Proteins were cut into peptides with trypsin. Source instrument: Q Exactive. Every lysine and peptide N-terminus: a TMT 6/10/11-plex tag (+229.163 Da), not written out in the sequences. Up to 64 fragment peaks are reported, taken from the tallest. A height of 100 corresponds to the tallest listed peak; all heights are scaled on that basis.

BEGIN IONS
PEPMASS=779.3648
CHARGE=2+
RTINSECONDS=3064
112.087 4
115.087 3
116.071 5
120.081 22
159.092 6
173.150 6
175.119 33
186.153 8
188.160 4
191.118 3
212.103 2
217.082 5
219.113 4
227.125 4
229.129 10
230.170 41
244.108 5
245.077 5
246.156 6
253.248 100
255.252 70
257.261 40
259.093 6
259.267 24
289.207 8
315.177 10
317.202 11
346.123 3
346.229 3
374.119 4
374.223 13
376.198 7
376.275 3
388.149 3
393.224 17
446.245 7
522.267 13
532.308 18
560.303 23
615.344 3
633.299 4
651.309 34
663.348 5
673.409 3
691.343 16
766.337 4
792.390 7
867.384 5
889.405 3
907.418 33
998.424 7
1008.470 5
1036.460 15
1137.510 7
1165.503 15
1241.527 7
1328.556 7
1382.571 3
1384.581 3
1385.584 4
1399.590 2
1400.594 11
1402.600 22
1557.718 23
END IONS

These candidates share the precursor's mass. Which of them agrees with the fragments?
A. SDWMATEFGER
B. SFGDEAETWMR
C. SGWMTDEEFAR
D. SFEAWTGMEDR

C

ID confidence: high
Fragment ions:
mz,ion
112.087,imm. R-NH3
120.081,imm. F
159.092,imm. W
175.119,y1+
191.118,internal-FA-CO
217.082,internal-TD
219.113,internal-FA
229.129,y2-NH3+
230.170,cleaved tag
244.108,internal-GW
245.077,internal-DE
246.156,y2+
259.093,internal-EE
289.207,a1+
317.202,b1+
346.123,internal-TDE
346.229,a2+
374.119,internal-DEE
374.223,b2+
376.198,y3-NH3+
393.224,y3+
522.267,y4+
532.308,a3+
560.303,b3+
633.299,y5-H2O+
651.309,y5+
663.348,a4+
691.343,b4+
766.337,y6+
792.390,b5+
867.384,y7+
889.405,b6-H2O+
907.418,b6+
998.424,y8+
1008.470,a7+
1036.460,b7+
1137.510,a8+
1165.503,b8+
1241.527,y10+
1557.718,precursor+